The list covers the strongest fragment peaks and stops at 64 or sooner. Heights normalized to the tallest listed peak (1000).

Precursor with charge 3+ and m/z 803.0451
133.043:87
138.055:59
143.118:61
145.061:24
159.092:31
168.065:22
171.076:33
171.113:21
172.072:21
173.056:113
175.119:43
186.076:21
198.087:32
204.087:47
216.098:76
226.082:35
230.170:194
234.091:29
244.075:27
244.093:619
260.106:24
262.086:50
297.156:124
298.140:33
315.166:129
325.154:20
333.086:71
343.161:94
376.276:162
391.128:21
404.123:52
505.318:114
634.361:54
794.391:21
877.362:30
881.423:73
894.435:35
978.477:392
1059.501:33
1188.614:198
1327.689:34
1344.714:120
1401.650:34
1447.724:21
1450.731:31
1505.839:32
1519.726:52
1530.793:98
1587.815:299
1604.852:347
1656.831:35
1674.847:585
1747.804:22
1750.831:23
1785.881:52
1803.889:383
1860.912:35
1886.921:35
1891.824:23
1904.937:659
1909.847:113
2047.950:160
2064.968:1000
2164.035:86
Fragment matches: 376.276 (y1), 505.318 (y2), 634.361 (y3), 794.391 (y4), 881.423 (y5), 978.477 (y6), 1188.614 (y8), 1344.714 (y9), 1530.793 (y10), 1587.815 (y11), 1674.847 (y12), 1803.889 (y13), 1904.937 (y14), 2064.968 (y15), 2164.035 (y16), 173.056 (b2), 244.093 (b3), 343.161 (b4), 1327.689 (y9-NH3), 1656.831 (y12-H2O), 1785.881 (y13-H2O), 1886.921 (y14-H2O), 2047.950 (y15-NH3), 226.082 (b3-H2O), 325.154 (b4-H2O), 145.061 (a2), 216.098 (a3), 315.166 (a4), 143.118 (int(AV-CO)), 171.113 (int(AV)), 234.091 (int(C(+57.02)T-CO)), 244.075 (int(C(+57.02)T-H2O)), 260.106 (int(VC(+57.02))), 262.086 (int(C(+57.02)T)), 391.128 (int(C(+57.02)TE)), 133.043 (imm(C(cam))), 159.092 (imm(W)), 230.170 (tag ion)
Proposed peptide: GDAVC(+57.02)TESGWRPLPSC(+57.02)EEK(+229.16)
Confidence: almost certain, 99%
Mods: carbamidomethylation on C5, carbamidomethylation on C16 and a TMT 6/10/11-plex tag on K19; Precursor mass error: -0.5 ppm; Matched intensity: 82%; Backbone bonds with an ion: 16 of 18; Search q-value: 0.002; From protein: Complement factor H (CFH, P08603); Location: 247-265

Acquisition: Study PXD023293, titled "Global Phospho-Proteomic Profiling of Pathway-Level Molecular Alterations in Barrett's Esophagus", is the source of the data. The biological source of the sample is Homo sapiens. The sample: material: esophageal biopsy; multiplexed: Barrett's esophagus, paired adjacent normal and non-Barrett's control biopsies. The digestion used trypsin. The spectra were recorded on Q Exactive HF-X. Fragment m/z values are singly charged equivalents where a charge could be assigned, and as recorded otherwise.